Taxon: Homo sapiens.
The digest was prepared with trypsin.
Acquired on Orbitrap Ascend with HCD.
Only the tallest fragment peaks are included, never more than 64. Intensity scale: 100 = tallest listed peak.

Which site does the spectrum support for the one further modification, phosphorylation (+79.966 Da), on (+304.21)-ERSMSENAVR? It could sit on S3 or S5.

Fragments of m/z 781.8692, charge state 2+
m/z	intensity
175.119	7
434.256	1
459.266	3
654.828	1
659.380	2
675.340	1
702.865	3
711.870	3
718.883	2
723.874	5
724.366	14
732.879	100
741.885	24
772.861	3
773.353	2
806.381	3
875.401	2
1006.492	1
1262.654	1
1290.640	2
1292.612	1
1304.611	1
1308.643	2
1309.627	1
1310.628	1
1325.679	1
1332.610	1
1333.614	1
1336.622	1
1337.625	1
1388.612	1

The fragment evidence, y_6 at 675.340 and y_7 at 806.381, agrees with S3 but not with S5. Site: S3. Peptide: (+304.21)-ERS(+79.97)MSENAVR.

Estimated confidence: 99%
Explained peaks:
175.119	y_1
434.256	b_1
459.266	y_4
659.380	b_3-H3PO4
675.340	y_6
732.879	p-H3PO4^2
772.861	p-H2O^2
773.353	p-NH3^2
806.381	y_7
875.401	y_8-H3PO4
1006.492	b_6-H3PO4
1290.640	b_9-H3PO4
1388.612	b_9